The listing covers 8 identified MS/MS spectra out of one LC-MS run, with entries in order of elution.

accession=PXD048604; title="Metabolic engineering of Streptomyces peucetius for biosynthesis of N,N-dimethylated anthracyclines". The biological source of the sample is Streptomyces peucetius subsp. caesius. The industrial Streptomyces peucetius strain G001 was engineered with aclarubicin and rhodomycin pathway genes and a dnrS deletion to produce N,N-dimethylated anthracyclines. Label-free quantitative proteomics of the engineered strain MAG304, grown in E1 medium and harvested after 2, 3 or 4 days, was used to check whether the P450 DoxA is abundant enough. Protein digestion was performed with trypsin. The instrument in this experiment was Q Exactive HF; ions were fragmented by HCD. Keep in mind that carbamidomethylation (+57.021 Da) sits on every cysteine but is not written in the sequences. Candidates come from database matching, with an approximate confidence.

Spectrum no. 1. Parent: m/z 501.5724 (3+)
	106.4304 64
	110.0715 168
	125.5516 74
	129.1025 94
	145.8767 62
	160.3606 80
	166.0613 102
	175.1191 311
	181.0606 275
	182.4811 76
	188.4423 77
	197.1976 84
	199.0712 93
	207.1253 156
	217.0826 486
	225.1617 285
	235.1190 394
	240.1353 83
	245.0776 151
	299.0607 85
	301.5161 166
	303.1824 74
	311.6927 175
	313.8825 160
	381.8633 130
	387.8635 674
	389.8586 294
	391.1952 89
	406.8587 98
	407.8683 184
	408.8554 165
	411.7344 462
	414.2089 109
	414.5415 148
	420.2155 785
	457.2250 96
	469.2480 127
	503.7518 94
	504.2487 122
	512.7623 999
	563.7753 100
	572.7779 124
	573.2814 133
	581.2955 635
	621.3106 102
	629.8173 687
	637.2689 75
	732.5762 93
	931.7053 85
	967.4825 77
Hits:
1. DEPHSDAEKYRR: 99%
Modifications: none
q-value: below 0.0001
From protein: Depupylase/deamidase Dop (dop, A0ABY6IHC8)
Protein's organism: Streptomyces peucetius
Identified fragments: 110.0715 [imm. H]; 175.1191 [y1]; 207.1253 [int. PH-CO]; 217.0826 [a2]; 235.1190 [int. PH]; 245.0776 [b2]; 303.1824 [y4-NH3²⁺]; 311.6927 [y4²⁺]; 387.8635 [y9³⁺]; 411.7344 [y6²⁺]; 420.2155 [y10³⁺]; 469.2480 [y7²⁺]; 503.7518 [y8-H2O²⁺]; 504.2487 [y8-NH3²⁺]; 512.7623 [y8²⁺]; 572.7779 [y9-NH3²⁺]; 573.2814 [y9-NH3²⁺+i]; 581.2955 [y9²⁺]; 621.3106 [y10-NH3²⁺]; 629.8173 [y10²⁺]

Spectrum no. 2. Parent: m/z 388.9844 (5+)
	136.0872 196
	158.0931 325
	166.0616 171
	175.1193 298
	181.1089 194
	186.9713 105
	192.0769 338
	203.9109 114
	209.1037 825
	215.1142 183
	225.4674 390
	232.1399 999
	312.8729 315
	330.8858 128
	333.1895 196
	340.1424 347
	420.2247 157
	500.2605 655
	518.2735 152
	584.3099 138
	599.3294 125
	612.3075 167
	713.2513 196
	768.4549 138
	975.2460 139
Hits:
1. AHMEEDTGKSTHVGGATGR: 90%
Modifications: none
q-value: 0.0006
Identified fragments: 158.0931 [y1-NH3]; 175.1193 [y1]; 181.1089 [a2]; 209.1037 [b2]; 215.1142 [y2-NH3]; 232.1399 [y2]; 333.1895 [y3]; 340.1424 [b3]; 500.2605 [y6-H2O]; 518.2735 [y6]; 599.3294 [y7-H2O]; 713.2513 [b6]

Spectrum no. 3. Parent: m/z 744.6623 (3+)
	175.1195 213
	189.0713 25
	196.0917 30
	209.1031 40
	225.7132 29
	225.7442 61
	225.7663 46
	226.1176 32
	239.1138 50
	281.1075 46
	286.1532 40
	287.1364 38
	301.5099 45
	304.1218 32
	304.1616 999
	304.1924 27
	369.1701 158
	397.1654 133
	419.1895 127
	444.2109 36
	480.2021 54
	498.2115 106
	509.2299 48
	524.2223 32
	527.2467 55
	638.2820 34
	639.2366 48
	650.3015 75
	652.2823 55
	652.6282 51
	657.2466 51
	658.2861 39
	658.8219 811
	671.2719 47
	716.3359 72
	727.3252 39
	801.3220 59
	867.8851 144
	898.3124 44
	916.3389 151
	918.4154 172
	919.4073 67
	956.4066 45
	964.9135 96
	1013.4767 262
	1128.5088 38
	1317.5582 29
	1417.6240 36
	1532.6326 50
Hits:
1. MGAHTTSDDPTKYRHDDER: 99%
Modifications: none
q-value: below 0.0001
Identified fragments: 175.1195 [y1]; 189.0713 [b2]; 209.1031 [int. AH]; 239.1138 [int. HT]; 286.1532 [y2-H2O]; 287.1364 [y2-NH3]; 304.1616 [y2]; 369.1701 [a4]; 397.1654 [b4]; 419.1895 [y3]; 480.2021 [b5-H2O]; 498.2115 [b5]; 524.2223 [int. RHDD]; 650.3015 [y10-NH3²⁺]; 658.8219 [y10²⁺]; 671.2719 [y5]; 716.3359 [y11²⁺]; 801.3220 [b8]; 867.8851 [y14²⁺]; 916.3389 [b9]; 918.4154 [y15²⁺]; 956.4066 [b17-NH3²⁺]; 964.9135 [b17²⁺]

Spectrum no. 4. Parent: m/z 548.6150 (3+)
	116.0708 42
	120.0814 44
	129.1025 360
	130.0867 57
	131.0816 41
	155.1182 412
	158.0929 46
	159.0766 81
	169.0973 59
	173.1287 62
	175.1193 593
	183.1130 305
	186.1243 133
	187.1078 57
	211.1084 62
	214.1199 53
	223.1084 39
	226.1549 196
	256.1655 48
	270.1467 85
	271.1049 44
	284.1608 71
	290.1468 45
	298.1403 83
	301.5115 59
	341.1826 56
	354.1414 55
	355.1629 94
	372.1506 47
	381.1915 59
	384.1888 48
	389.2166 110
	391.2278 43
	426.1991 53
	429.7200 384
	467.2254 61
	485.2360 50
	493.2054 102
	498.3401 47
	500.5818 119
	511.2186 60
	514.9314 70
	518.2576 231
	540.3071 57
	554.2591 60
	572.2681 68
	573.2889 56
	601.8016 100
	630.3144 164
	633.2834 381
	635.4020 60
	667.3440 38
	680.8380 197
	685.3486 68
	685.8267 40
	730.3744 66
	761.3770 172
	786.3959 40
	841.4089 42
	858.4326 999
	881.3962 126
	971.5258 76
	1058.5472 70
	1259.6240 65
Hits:
1. DVLGGSVSAPEAGDTIR: 90%
Modifications: none
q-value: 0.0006
Identified fragments: 158.0929 [y1-NH3]; 175.1193 [y1]; 186.1243 [y3-H2O²⁺]; 187.1078 [a2]; 298.1403 [int. APE]; 355.1629 [int. PEAG]; 381.1915 [y7²⁺]; 429.7200 [y8²⁺]; 601.8016 [y12²⁺]; 630.3144 [y13²⁺]; 761.3770 [y7]; 786.3959 [b9]; 841.4089 [y8-NH3]; 858.4326 [y8]; 1259.6240 [y13]

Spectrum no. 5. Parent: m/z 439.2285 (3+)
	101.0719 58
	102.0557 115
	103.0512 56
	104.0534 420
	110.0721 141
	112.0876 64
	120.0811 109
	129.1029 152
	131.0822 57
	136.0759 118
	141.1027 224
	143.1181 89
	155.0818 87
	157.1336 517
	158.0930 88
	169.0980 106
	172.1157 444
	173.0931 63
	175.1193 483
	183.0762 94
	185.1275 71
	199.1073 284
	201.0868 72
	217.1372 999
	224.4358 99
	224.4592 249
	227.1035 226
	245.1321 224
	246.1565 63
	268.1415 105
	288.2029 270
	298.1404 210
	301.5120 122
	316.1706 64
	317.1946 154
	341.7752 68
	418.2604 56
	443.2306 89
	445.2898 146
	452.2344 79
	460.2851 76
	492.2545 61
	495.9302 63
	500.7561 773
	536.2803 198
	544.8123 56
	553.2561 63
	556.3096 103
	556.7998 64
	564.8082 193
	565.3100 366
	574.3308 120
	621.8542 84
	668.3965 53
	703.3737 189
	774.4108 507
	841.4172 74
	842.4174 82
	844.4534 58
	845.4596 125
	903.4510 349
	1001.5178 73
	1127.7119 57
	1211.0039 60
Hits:
1. MLAPEAEEKAAR: 99%
Modifications: none
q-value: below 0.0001
From protein: Transcription termination/antitermination protein NusG (nusG, A0ABY6IDK1)
Protein's organism: Streptomyces peucetius
Identified fragments: 102.0557 [imm. E]; 104.0534 [imm. M]; 112.0876 [imm. R-NH3]; 141.1027 [int. AP-CO]; 157.1336 [int. LA-CO]; 158.0930 [y1-NH3]; 169.0980 [int. AP]; 173.0931 [int. EA-CO]; 175.1193 [y1]; 183.0762 [int. EA-H2O]; 185.1275 [int. LA]; 199.1073 [int. PE-CO]; 201.0868 [int. EA]; 217.1372 [a2]; 227.1035 [int. PE]; 245.1321 [b2]; 246.1565 [y2]; 298.1404 [int. APE]; 316.1706 [b3]; 317.1946 [y3]; 443.2306 [y8-H2O²⁺]; 445.2898 [y4]; 452.2344 [y8²⁺]; 500.7561 [y9²⁺]; 536.2803 [y10²⁺]; 574.3308 [y5]; 703.3737 [y6]; 774.4108 [y7]; 903.4510 [y8]

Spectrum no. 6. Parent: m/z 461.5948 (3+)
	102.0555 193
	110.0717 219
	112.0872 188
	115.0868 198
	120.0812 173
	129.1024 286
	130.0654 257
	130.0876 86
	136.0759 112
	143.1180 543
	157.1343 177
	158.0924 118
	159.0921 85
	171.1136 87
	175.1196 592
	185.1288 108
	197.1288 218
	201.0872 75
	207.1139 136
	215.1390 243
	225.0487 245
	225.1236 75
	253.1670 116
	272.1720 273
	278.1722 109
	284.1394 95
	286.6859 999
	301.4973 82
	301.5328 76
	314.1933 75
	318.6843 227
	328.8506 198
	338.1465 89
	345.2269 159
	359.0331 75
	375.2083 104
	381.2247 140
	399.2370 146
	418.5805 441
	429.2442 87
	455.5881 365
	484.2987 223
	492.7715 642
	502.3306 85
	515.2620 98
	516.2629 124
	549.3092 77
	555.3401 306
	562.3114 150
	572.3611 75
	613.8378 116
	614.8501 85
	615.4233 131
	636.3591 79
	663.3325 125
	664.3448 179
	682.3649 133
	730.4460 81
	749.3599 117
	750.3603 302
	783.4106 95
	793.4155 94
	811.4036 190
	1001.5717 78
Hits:
1. ELRPWEAGIRR: 90%
Modifications: none
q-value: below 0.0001
Identified fragments: 102.0555 [a1]; 112.0872 [imm. R-NH3]; 143.1180 [int. GI-CO]; 158.0924 [y1-NH3]; 159.0921 [imm. W]; 171.1136 [int. GI]; 175.1196 [y1]; 201.0872 [int. EA]; 215.1390 [a2]; 225.1236 [b2-H2O]; 278.1722 [y5-NH3²⁺]; 284.1394 [int. PW]; 286.6859 [y5²⁺]; 314.1933 [y2-NH3]; 328.8506 [y8³⁺]; 381.2247 [b3-H2O]; 399.2370 [b3]; 418.5805 [y10³⁺]; 455.5881 [prec-H2O³⁺]; 484.2987 [y4-NH3]; 492.7715 [y8²⁺]; 555.3401 [y5-NH3]; 562.3114 [y9-NH3²⁺]; 572.3611 [y5]; 664.3448 [b5-H2O]; 682.3649 [b5]; 783.4106 [a6]; 811.4036 [b6]

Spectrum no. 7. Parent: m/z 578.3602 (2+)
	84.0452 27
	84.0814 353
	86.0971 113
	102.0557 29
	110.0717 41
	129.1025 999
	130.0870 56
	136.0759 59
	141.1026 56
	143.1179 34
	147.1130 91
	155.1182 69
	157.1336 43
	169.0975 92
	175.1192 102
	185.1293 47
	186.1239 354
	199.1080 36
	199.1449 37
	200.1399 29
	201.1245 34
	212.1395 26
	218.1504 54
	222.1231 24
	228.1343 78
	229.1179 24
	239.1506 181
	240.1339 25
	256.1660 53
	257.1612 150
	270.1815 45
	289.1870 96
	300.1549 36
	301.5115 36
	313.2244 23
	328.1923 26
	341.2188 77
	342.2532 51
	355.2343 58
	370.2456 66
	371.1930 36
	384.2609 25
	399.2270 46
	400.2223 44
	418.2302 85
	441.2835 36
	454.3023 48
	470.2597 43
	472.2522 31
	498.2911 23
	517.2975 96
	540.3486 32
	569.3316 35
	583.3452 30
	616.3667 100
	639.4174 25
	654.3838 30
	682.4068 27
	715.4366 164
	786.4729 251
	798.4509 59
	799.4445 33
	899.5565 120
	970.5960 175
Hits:
1. GKALAVVVEAAK: 99%
Modifications: none
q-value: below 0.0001
From protein: Trigger factor (tig, A0ABY6I559)
Protein's organism: Streptomyces peucetius
Identified fragments: 84.0452 [imm. E-H2O]; 84.0814 [imm. K-NH3]; 86.0971 [imm. L/I]; 102.0557 [imm. E]; 129.1025 [y1-H2O]; 130.0870 [y1-NH3]; 147.1130 [y1]; 157.1336 [int. AL-CO]; 169.0975 [b2-NH3]; 185.1293 [int. AL]; 186.1239 [b2]; 199.1449 [int. VV]; 200.1399 [y2-H2O]; 201.1245 [y2-NH3]; 218.1504 [y2]; 229.1179 [int. VE]; 239.1506 [b3-H2O]; 240.1339 [b3-NH3]; 256.1660 [int. ALA]; 257.1612 [b3]; 270.1815 [int. AVV]; 289.1870 [y3]; 300.1549 [int. VEA]; 313.2244 [int. KAL]; 342.2532 [a4]; 355.2343 [int. ALAV]; 370.2456 [b4]; 371.1930 [int. VEAA]; 384.2609 [int. KALA]; 399.2270 [int. VVEA]; 400.2223 [y4-H2O]; 418.2302 [y4]; 441.2835 [b5]; 517.2975 [y5]; 540.3486 [b6]; 616.3667 [y6]; 639.4174 [b7]; 715.4366 [y7]; 786.4729 [y8]; 899.5565 [y9]; 970.5960 [y10]

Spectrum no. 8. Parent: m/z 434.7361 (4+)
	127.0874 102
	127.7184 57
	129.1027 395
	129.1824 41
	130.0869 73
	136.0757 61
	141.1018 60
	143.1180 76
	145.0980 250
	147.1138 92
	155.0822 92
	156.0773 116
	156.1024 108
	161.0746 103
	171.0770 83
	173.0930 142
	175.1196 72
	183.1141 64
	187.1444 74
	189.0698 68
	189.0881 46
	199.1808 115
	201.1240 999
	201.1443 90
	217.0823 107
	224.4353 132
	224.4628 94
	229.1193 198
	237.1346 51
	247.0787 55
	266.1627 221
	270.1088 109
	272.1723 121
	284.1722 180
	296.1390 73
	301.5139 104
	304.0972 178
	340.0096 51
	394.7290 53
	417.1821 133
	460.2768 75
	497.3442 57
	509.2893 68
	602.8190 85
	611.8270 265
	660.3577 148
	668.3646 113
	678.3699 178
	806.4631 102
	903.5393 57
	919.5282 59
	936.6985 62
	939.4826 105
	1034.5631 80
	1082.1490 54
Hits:
1. ATDILGMDIKGHTVHK: 99%
Modifications: none
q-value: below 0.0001
From protein: Succinate--CoA ligase [ADP-forming] subunit beta (sucC, A0ABY6IA98)
Protein's organism: Streptomyces peucetius
Identified fragments: 129.1027 [y1-H2O]; 130.0869 [y1-NH3]; 145.0980 [a2]; 147.1138 [y1]; 155.0822 [b2-H2O]; 173.0930 [b2]; 266.1627 [y2-H2O]; 270.1088 [b3-H2O]; 284.1722 [y2]; 304.0972 [int. GMD]; 394.7290 [y7-H2O²⁺]; 417.1821 [int. LGMD]; 460.2768 [y8²⁺]; 602.8190 [y11-H2O²⁺]; 611.8270 [y11²⁺]; 660.3577 [y6-H2O]; 668.3646 [y12²⁺]; 678.3699 [y6]; 806.4631 [y7]; 1034.5631 [y9]